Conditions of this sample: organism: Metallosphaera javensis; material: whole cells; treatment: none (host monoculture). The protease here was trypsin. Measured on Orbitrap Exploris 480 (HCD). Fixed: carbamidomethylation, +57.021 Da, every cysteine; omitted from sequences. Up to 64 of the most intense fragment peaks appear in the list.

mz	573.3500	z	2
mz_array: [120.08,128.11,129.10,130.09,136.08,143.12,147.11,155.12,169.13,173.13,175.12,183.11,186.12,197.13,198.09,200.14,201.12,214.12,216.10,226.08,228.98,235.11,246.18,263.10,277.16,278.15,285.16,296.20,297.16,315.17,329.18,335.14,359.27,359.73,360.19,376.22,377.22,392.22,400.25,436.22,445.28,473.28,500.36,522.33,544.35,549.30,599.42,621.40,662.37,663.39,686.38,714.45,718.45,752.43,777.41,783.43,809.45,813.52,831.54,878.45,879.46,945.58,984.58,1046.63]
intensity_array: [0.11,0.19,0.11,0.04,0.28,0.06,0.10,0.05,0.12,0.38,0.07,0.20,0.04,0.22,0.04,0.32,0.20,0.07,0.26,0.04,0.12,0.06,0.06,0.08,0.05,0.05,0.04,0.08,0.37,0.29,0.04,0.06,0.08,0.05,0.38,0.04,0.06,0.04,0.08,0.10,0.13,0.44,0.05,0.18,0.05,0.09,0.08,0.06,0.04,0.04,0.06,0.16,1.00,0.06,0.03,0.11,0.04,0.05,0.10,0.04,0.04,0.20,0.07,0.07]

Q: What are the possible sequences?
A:
1. VTNIPVYIVK - 0.99

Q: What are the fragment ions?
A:
- y6, 718.45
- int. IPVY, 473.28
- a2, 173.13
- int. PVY, 360.19
- b3-18, 297.16
- b3, 315.17
- immonium Y, 136.08
- int. TN, 216.10
- int. PV, 197.13
- b2-18, 183.11
- b2, 201.12
- y8, 945.58
- y4, 522.33
- int. PV-28, 169.13
- y1-18, 129.10
- y1, 147.11
- y7, 831.54
- y3, 359.27
- y9, 1046.63
- y5, 621.40
- y2, 246.18
- int. YI, 277.16
- y6(2+), 359.73
- y1-17, 130.09
- int. TNI, 329.18
- int. VYI, 376.22
- int. TN-18, 198.09

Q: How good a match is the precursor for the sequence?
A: Expected m/z 573.3501; deviation -0.1 ppm.

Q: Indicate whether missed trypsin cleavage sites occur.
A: No site was missed.

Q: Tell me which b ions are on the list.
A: b2 and b3.

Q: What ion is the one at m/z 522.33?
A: Assignment for m/z 522.33: y4, i.e. the last 4 residues (YIVK), charge 1+.